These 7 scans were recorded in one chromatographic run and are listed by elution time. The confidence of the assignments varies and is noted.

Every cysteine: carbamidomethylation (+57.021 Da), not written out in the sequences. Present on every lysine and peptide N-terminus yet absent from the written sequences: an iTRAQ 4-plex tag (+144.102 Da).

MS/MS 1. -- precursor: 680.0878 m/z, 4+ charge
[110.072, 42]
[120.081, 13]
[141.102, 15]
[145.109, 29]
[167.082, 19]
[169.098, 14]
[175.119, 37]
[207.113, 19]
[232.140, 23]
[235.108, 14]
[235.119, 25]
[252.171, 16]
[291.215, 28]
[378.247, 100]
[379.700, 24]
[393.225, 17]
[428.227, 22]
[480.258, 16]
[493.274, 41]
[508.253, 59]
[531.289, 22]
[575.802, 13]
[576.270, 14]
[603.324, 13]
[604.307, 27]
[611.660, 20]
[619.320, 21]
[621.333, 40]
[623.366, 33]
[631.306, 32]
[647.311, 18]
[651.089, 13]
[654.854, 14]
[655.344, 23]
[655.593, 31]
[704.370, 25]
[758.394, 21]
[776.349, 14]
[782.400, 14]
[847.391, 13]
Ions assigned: 291.215 [y1 +K]; 378.247 [y2 +S]; 493.274 [y3 +D]; 621.333 [y4 +Q]; 758.394 [y5 +H]; 379.700 [y5++]; 428.227 [y6++ +P]; 232.140 [b1 +S]; 508.253 [b3 +FE]; 575.802 [b8++]; 619.320 [b9++ +S]; 603.324 [y4-H2O]; 604.307 [y4-NH3]; 782.400 [b13-H2O++]; 480.258 [a3]; 655.344 [p-H3PO4++++]; 235.119 [internal PH]; 110.072 [imm(H)]; 120.081 [imm(F)]; 145.109 [intact tag]; 655.593 [p-H3PO4++++ M+1]
Sequence: SFEPSGKESVGSTLS(ph)PHQDSK with an M+1 precursor [unlikely] or SFEPSGKESVGS(ph)TLSPHQDSK with an M+1 precursor [unlikely] or SFEPSGKESVGST(ph)LSPHQDSK with an M+1 precursor [unlikely]
Observed mass: 2716.322 Da (M+1 peak)

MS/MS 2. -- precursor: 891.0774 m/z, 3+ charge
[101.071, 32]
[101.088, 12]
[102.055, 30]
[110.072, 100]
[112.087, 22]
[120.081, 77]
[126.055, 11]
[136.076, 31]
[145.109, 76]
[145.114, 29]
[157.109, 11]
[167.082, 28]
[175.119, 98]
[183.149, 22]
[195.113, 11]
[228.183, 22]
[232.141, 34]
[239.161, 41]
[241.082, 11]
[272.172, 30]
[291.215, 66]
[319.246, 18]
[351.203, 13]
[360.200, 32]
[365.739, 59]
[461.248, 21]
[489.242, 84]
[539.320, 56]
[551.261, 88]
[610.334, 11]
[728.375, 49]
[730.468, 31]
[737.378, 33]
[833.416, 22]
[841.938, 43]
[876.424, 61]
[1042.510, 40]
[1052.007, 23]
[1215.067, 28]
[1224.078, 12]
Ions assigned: 175.119 [y1 +R]; 551.261 [y5]; 876.424 [y8 +PLD]; 737.378 [y14++]; 232.141 [b1 +S]; 360.200 [b2 +Q]; 489.242 [b3 +E]; 157.109 [y1-H2O]; 728.375 [y14-H2O++]; 1042.510 [y20-H3PO4++]; 461.248 [a3]; 101.071 [imm(Q)]; 102.055 [imm(E)]; 112.087 [imm(R-NH3)]; 145.109 [intact tag]
Sequence: SQEPIS(ph)SEDSVAPRSPLDMASSR with an M+1 precursor [possible] or SQEPISS(ph)EDSVAPRSPLDMASSR with an M+1 precursor [unlikely] or SQEPISSEDSVAPRS(ph)PLDMASSR with an M+1 precursor [unlikely]
Observed mass: 2670.210 Da (M+1 peak)

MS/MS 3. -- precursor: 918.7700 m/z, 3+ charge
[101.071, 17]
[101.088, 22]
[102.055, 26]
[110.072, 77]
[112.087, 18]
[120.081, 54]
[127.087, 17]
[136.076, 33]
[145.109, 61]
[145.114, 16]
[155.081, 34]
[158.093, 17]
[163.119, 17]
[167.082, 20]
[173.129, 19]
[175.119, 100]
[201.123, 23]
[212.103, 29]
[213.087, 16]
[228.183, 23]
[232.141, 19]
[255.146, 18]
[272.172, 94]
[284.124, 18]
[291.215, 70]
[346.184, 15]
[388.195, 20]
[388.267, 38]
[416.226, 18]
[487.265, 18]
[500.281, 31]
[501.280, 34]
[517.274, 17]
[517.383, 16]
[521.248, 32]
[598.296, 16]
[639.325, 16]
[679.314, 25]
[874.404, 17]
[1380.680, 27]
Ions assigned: 175.119 [y1 +R]; 272.172 [y2 +P]; 500.281 [y4 +VE]; 1380.680 [y13]; 232.141 [b1 +S]; 158.093 [y1-NH3]; 255.146 [y2-NH3]; 388.195 [b3-H3PO4]; 501.280 [b4-H3PO4]; 874.404 [b8-H3PO4]; 212.103 [internal GPG]; 284.124 [internal PGE]; 101.071 [imm(Q)]; 102.055 [imm(E)]; 112.087 [imm(R-NH3)]; 145.109 [intact tag]
Sequence: SSS(ph)IDGSNVTVTPGPGEQTVDVEPR with an M+2 precursor [possible] or SS(ph)SIDGSNVTVTPGPGEQTVDVEPR with an M+2 precursor [unlikely]
Observed mass: 2753.288 Da (M+2 peak)

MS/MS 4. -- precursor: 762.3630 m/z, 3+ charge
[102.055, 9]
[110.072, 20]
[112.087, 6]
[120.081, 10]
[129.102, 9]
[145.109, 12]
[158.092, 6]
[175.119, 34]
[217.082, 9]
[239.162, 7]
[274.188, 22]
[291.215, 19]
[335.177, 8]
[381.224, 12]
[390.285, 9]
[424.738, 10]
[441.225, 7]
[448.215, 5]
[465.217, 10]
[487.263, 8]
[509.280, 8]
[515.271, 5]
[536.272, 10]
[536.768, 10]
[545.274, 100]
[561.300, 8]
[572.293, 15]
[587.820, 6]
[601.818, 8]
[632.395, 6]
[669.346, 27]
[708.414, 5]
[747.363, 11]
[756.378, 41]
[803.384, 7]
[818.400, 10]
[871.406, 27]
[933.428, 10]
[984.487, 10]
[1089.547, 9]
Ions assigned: 175.119 [y1 +R]; 515.271 [y4 +GPW]; 572.293 [y5 +G]; 669.346 [y6 +P]; 335.177 [y6++]; 756.378 [y7 +S]; 871.406 [y8 +D]; 984.487 [y9 +L]; 632.395 [b3 +KTN]; 381.224 [b4++ +E]; 424.738 [b5++ +S]; 158.092 [y1-NH3]; 441.225 [y3-NH3]; 1089.547 [b8-H3PO4]; 545.274 [b8-H3PO4++]; 601.818 [b9-H3PO4++]; 217.082 [internal ES]; 102.055 [imm(E)]; 112.087 [imm(R-NH3)]; 145.109 [intact tag]
Sequence: KTNESGS(ph)DLLDSPGGPWR with an M+1 precursor [probable] or KTNES(ph)GSDLLDSPGGPWR with an M+1 precursor [unlikely]
Molecular formula: C89[13C]6H151N26[15N]2O35P | Calculated monoisotopic mass: 2283.0776 Da | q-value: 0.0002 | Observed mass: 2284.067 Da (M+1 peak)

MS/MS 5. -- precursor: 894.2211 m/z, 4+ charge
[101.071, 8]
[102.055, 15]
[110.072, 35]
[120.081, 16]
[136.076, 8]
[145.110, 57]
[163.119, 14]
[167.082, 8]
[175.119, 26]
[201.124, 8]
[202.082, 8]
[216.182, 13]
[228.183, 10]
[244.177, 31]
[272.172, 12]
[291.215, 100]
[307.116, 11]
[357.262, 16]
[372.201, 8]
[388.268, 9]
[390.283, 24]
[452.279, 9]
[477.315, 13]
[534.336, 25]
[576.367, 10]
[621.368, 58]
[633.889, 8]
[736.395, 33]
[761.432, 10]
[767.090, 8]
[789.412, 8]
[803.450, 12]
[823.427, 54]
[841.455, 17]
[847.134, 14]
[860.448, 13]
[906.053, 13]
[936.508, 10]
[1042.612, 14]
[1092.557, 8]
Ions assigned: 291.215 [y1 +K]; 390.283 [y2 +V]; 477.315 [y3 +S]; 534.336 [y4 +G]; 621.368 [y5 +S]; 736.395 [y6 +D]; 823.427 [y7 +S]; 936.508 [y8 +L]; 244.177 [b1 +V]; 357.262 [b2 +I]; 576.367 [b9++]; 906.053 [b14++]; 216.182 [a1]; 201.124 [internal LS]; 202.082 [internal NS]; 102.055 [imm(E)]; 145.110 [intact tag]
Sequence: VIPLRESVLNSSVKTGNES(ph)GSNLSDSGSVK with an M+1 precursor [unlikely] or VIPLRESVLNSSVKTGNESGS(ph)NLSDSGSVK with an M+1 precursor [unlikely] or VIPLRESVLNSSVKT(ph)GNESGSNLSDSGSVK with an M+1 precursor [unlikely] or VIPLRESVLNSSVKTGN(deam)ES(ph)GSNLSDSGSVK [unlikely]
Observed mass: 3572.855 Da (M+1 peak)

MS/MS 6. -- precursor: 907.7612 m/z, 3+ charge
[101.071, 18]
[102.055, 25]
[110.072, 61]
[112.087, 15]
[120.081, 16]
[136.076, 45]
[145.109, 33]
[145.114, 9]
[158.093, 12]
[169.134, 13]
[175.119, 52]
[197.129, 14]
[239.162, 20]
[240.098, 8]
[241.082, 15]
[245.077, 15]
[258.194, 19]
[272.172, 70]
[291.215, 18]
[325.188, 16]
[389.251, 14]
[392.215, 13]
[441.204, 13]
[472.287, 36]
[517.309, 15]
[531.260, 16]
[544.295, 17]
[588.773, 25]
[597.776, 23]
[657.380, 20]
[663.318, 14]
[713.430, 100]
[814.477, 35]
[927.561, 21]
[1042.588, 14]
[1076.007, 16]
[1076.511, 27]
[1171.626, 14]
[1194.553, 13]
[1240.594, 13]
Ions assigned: 175.119 [y1 +R]; 389.251 [y3 +LT]; 517.309 [y4 +Q]; 713.430 [y6 +PV]; 814.477 [y7 +T]; 927.561 [y8 +L]; 1042.588 [y9 +D]; 1171.626 [y10 +E]; 158.093 [y1-NH3]; 544.295 [b4-H3PO4]; 657.380 [b5-H3PO4]; 441.204 [b7-H2O++]; 1194.553 [b10-H3PO4]; 597.776 [b10-H3PO4++]; 169.134 [internal PV-CO]; 197.129 [internal PV]; 245.077 [internal DE]; 325.188 [internal PVQ]; 101.071 [imm(Q)]; 102.055 [imm(E)]; 112.087 [imm(R-NH3)]; 136.076 [imm(Y)]; 145.109 [intact tag]
Sequence: RSSS(ph)LGSYDDEQEDLTPVQLTR with an M+1 precursor [unlikely] or RSS(ph)SLGSYDDEQEDLTPVQLTR with an M+1 precursor [unlikely] or RS(ph)SSLGSYDDEQEDLTPVQLTR with an M+1 precursor [unlikely] or RSSSLGS(ph)YDDEQEDLTPVQLTR with an M+1 precursor [unlikely]
Observed mass: 2720.262 Da (M+1 peak)

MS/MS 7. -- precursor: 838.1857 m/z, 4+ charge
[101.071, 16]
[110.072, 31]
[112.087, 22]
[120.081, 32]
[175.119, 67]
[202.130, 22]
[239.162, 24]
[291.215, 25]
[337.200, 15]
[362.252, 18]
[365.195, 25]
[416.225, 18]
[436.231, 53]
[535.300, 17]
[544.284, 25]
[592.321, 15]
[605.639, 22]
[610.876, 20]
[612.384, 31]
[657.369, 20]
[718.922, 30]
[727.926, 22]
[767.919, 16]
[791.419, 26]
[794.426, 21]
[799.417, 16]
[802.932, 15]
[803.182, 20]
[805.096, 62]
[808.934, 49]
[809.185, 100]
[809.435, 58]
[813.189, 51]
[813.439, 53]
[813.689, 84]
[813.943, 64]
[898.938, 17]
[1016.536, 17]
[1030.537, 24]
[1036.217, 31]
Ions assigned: 175.119 [y1 +R]; 612.384 [y5]; 610.876 [y10++]; 767.919 [y12++ +FS(ph)]; 202.130 [b1 +G]; 365.195 [b2 +Y]; 436.231 [b3 +A]; 535.300 [b4 +V]; 592.321 [b5 +G]; 791.419 [b7 +AQ]; 718.922 [y12-H3PO4++]; 898.938 [b16-NH3++]; 337.200 [a2]; 813.189 [p-H3PO4++++]; 101.071 [imm(Q)]; 112.087 [imm(R-NH3)]; 120.081 [imm(F)]; 813.439 [p-H3PO4++++ M+1]; 813.689 [p-H3PO4++++ M+2]; 813.943 [p-H3PO4++++ M+3]
Sequence: GYAVGAQPRPSANREDFS(ph)PERLLPLNIR with an M+2 precursor [likely] or GYAVGAQPRPS(ph)ANREDFSPERLLPLNIR with an M+2 precursor [unlikely] or GYAVGAQPRPSAN(deam)REDFS(ph)PERLLPLNIR with an M+1 precursor [unlikely]
Observed mass: 3348.714 Da (M+2 peak)

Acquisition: This one is from Mus musculus. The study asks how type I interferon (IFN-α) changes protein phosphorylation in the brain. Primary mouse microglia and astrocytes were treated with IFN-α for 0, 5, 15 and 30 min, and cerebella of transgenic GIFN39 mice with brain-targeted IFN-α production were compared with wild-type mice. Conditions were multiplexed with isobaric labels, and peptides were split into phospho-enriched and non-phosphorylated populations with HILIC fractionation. The sample: material: primary astrocytes; extract: singly phosphorylated peptides; fraction: 2. Proteins were subjected to digestion with trypsin. Acquisition instrument: Q Exactive.